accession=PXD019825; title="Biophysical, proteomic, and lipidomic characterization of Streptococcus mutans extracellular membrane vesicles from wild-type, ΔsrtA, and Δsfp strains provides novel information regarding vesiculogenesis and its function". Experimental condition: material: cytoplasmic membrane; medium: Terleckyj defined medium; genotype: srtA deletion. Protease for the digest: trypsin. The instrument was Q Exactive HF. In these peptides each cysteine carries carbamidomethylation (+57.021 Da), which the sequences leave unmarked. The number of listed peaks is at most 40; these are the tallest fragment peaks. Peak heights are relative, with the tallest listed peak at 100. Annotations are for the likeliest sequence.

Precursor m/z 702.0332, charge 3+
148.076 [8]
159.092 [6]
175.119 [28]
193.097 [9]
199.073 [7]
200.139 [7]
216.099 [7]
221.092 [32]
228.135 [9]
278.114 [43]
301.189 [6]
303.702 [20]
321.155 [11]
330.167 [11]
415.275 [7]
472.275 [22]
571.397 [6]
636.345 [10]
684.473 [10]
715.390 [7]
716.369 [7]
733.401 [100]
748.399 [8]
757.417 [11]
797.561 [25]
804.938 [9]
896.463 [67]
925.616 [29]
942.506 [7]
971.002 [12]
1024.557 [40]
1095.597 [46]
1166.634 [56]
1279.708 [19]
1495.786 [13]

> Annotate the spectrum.
y1+ = 175.119, y5+ = 636.345, y6+ = 733.401, y7+ = 896.463, y8+ = 1024.557, y9+ = 1095.597, y10+ = 1166.634, y11+ = 1279.708, y13+ = 1495.786, y13++ = 748.399, y14++ = 804.938, y17++ = 942.506, b2+ = 221.092, b3+ = 278.114, y6-H2O+ = 715.390, y6-NH3+ = 716.369, a2+ = 193.097, AK internal = 200.139, LSE internal = 330.167

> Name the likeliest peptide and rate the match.
YGGAFLSELAAKYPSIFNR
Match confidence: firm

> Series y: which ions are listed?
y1, y5, y6, y7, y8, y9, y10, y11, y13, y14 and y17.

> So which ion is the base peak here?
It is y6+ at m/z 733.401: the last 6 residues (PSIFNR), charge 1+.